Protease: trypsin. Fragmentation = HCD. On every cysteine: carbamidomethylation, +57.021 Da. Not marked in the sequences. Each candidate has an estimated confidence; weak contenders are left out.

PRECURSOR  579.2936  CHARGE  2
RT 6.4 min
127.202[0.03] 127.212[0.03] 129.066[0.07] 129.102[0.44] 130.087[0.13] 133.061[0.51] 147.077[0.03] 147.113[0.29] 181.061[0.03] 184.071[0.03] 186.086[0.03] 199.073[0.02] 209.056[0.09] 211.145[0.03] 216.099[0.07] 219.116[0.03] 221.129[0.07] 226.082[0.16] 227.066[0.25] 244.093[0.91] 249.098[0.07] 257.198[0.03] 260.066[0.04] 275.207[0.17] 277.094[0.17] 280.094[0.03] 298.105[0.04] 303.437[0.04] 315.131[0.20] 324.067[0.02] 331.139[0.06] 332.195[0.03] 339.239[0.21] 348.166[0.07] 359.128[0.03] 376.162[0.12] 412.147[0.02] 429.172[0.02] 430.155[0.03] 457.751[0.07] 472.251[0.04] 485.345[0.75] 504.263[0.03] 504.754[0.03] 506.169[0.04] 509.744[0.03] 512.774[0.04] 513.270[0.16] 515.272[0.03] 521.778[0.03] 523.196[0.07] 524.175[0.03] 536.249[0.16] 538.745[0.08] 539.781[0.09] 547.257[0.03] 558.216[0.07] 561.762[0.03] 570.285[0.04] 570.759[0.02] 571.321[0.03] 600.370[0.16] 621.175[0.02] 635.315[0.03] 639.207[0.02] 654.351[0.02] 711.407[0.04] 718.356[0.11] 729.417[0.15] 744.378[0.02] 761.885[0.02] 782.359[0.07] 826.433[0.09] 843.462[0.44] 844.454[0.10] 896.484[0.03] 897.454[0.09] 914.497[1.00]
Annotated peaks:
- y1 +K, 147.113
- y2 +K, 275.207
- y4 +PL, 485.345
- y5 +D, 600.370
- y6 +E, 729.417
- y7 +N, 843.462
- y8 +A, 914.497
- y8^2+, 457.751
- y9^2+ +Q, 521.778
- b2 +DQ, 244.093
- b3 +A, 315.131
- b4 +N, 429.172
- b5 +E, 558.216
- y1-18, 129.102
- y1-17, 130.087
- y2-18, 257.198
- y6-18, 711.407
- y7-17, 826.433
- y8-18, 896.484
- y9-18^2+, 512.774
- y9-17^2+, 513.270
- b2-18, 226.082
- b2-17, 227.066
- b3-17, 298.105
- b4-17, 412.147
- a2, 216.099
- prec-18^2+, 570.285
- internal AN, 186.086
- internal PL, 211.145
- internal PLK, 339.239
- internal ANED, 430.155
Candidates, best first:
1) DQANEDPLKK - 0.99
Mods: none
Theoretical neutral mass: 1156.5724 Da
Intensity explained: 68%
Bonds covered: 8 of 9
Protein's organism: Stylophora pistillata
Measured neutral mass: 1156.573 Da
Peptide ends: one end was not made by the enzyme
Order not fixed by the main ion series: P7-L8